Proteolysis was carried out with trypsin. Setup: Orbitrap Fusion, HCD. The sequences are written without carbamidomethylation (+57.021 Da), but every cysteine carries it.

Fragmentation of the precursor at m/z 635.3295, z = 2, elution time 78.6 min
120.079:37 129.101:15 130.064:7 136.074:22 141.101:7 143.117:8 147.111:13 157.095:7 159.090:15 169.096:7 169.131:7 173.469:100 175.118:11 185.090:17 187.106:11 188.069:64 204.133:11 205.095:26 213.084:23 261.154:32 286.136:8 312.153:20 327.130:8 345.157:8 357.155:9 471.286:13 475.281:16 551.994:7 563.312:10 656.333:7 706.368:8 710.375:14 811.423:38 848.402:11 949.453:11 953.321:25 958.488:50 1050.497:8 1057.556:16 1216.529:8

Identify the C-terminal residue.
Residue: arginine (R).

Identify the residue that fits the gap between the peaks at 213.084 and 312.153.
The observed gap, 99.069, agrees with the residue mass of valine (V), 99.068.

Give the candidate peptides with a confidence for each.
DPVFTFSSTLR
Assignment confidence: very strong, 99%
Other contenders: none in contention

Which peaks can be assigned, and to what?
* 175.118 = y1+
* 563.312 = y5+
* 710.375 = y6+
* 811.423 = y7+
* 958.488 = y8+
* 1057.556 = y9+
* 213.084 = b2+
* 312.153 = b3+
* 185.090 = a2+
* 120.079 = immonium F

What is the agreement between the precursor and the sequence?
Expected m/z 635.3273; deviation +3.4 ppm.

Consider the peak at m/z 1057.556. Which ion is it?
At m/z 1057.556 the ion is y9+, which denotes the last 9 residues (VFTFSSTLR), charge 1+.